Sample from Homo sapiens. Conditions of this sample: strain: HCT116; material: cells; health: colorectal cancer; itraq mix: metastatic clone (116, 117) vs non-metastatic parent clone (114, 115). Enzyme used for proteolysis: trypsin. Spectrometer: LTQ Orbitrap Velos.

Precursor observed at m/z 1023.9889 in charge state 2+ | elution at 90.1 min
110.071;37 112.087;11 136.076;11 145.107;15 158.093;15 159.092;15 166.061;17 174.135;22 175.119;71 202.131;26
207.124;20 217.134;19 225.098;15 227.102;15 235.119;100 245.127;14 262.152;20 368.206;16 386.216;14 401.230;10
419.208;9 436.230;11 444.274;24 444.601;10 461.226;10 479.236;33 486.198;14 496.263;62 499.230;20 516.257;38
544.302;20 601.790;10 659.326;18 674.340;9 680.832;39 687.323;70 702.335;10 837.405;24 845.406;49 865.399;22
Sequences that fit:
1) (+144.10)-GPSWDPFRDWYPHSR 0.99
Molecular formula: C93[13C]3H127N26[15N]O24; Calculated monoisotopic mass: 2045.9618 Da; Precursor error: +0.7 ppm; Bond coverage: 8 of 14; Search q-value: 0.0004; Source protein: Heat shock protein beta-1 (HSPB1, P04792); Residues: 13-27; Order not fixed by the main ion series: P2-S3, W4-D5, P6-D9, P12-H13
Peak labels: int(PH) = 235.12, y1+ = 175.12, b5+ = 687.32, y4+ = 496.26, y6+ = 845.41, y10++ = 680.83, int(DPFR) = 516.26, imm H = 110.07, y4-NH3+ = 479.24, b1+ = 202.13, a1+ = 174.14, int(PFRDWY) = 865.40, y2+ = 262.15, int(PH-CO) = 207.12, y5+ = 659.33, b3-H2O+ = 368.21, int(HS) = 225.10, imm W = 159.09, tag ion = 145.11, y1-NH3+ = 158.09, b3+ = 386.22, y2-NH3+ = 245.13, int(PSWD) = 486.20, imm R-NH3 = 112.09, imm Y = 136.08, int(PFRDW) = 702.34, b9++ = 601.79, int(PFR) = 401.23, int(FRD) = 419.21